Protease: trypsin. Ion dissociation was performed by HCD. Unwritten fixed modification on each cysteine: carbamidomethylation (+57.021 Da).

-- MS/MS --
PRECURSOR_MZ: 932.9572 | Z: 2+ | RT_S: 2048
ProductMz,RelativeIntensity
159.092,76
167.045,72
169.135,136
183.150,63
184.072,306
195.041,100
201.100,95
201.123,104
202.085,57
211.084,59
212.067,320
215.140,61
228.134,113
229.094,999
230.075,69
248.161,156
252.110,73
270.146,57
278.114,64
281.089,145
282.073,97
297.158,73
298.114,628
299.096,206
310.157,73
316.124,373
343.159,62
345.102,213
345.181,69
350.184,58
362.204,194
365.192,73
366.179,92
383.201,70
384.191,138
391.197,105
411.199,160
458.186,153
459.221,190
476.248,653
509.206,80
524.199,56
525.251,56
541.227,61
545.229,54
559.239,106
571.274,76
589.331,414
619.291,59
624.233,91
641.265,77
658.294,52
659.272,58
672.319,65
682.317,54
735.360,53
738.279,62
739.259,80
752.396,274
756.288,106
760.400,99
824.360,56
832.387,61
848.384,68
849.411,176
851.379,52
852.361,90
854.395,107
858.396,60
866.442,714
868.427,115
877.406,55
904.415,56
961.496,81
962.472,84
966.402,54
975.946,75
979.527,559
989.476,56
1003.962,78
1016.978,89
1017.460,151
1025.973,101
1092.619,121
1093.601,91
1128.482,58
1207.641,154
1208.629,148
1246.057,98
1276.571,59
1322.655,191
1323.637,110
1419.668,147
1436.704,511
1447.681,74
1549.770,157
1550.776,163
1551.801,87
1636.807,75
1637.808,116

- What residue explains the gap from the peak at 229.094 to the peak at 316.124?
  The separation is 87.030, consistent with serine (S) at residue mass 87.032.

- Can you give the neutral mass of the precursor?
  First m/z − 1.00728, then × 2: 1863.900 Da.

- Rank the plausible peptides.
  #1 NNSLNDDIINYINNTK | 0.99

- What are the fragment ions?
  b2 = 229.094 | y7 = 866.442 | y4 = 476.248 | b3-18 = 298.114 | y8 = 979.527 | y12 = 1436.704 | y5 = 589.331 | b3 = 316.124 | b2-17 = 212.067 | int(NS-18) = 184.072 | y6 = 752.396 | b3-17 = 299.096 | y3 = 362.204 | y11 = 1322.655 | y4-17 = 459.221 | y7-17 = 849.411 | y13 isotope = 1550.776 | b4-18 = 411.199 | y13 = 1549.770 | y2 = 248.161 | y10 = 1207.641 | int(LNDD) = 458.186 | y12-17 = 1419.668 | y9 = 1092.619 | y14 isotope = 1637.808 | int(LN) = 228.134 | b7-17 = 756.288 | int(INY) = 391.197 | int(SL) = 201.123 | a2 = 201.100 | y8-18 = 961.496 | b6-17 = 641.265 | y14 = 1636.807 | y3-17 = 345.181 | int(NY) = 278.114 | int(LND) = 343.159 | b11 = 1276.571 | b2-18 = 211.084 | int(NS) = 202.085 | b5-18 = 525.251 | y6-17 = 735.360

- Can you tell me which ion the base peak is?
  It is b2 at m/z 229.094: the first 2 residues (NN), charge 1+.

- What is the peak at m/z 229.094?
  Identity of m/z 229.094: b2 - the first 2 residues (NN), charge 1+.